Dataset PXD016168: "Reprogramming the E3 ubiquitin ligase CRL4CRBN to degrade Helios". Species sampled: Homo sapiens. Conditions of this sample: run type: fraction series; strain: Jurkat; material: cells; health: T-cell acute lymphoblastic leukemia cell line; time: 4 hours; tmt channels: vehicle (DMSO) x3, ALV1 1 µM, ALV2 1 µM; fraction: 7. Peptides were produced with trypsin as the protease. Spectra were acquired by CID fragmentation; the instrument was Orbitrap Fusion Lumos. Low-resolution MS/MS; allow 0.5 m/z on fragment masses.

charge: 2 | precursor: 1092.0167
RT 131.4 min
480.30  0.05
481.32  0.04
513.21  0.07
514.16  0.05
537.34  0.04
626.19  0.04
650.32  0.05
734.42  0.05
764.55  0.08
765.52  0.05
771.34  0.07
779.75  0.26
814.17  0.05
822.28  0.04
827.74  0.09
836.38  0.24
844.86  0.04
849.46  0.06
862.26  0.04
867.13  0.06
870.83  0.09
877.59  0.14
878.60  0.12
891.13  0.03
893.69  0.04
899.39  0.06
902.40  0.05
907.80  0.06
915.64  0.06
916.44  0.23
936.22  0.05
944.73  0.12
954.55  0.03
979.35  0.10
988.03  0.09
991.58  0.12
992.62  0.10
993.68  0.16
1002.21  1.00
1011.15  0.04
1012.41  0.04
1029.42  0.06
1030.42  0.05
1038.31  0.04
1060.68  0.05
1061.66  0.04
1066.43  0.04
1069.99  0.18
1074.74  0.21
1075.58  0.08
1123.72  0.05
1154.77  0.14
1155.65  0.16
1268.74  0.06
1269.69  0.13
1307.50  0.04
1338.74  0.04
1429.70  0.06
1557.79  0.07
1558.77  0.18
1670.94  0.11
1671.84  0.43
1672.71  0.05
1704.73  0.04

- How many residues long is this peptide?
  It has 16 residues.

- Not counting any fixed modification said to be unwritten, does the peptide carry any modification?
  Yes - a TMT 6/10/11-plex tag on the N-terminus, carbamidomethylation on C10 and carbamidomethylation on C13.

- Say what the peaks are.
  [(513.21, "y4"), (1029.42, "y8"), (480.30, "b2 +(+229.16)-LH"), (537.34, "b3 +G"), (764.55, "b5 +LN"), (877.59, "b6 +I"), (991.58, "b7 +N"), (1154.77, "b8 +Y"), (1268.74, "b9 +N"), (1557.79, "b11 +C(+57.02)E"), (1670.94, "b12 +I"), (944.73, "b14++ +C(+57.02)G"), (1012.41, "y8-NH3"), (765.52, "b5 13C"), (1030.42, "y8 13C")]

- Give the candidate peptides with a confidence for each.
  (+229.16)-LHGLNINYNC(+57.02)EIC(+57.02)GNY, secure, 99%

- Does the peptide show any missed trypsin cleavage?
  It has none.